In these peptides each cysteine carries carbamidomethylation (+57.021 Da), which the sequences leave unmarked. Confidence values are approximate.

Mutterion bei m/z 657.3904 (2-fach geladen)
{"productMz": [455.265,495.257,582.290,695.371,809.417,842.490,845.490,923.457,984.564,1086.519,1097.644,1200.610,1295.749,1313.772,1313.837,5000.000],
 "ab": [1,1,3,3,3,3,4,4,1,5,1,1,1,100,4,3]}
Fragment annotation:
455.265 y4-NH3
842.490 b7
845.490 y7
984.564 y8-NH3
1097.644 y9-NH3
1313.772 parent
Peptide call: AQIRPYLPSLR
Reliability: possible
Looks chimeric with: LLYNNISNYAK/2 at m/z 656.85, with y4 495.257, y5 582.290, y6 695.371, y7 809.417, y8 923.457, y9 1086.519

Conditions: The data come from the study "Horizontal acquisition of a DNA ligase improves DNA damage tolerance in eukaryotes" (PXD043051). The sample derives from Adineta vaga. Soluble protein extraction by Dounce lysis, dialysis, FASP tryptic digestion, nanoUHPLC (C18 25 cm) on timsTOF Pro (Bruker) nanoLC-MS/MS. Conditions of this sample: material: whole animal soluble protein extract. Peptides were produced with trypsin as the protease. Recorded on timsTOF Pro.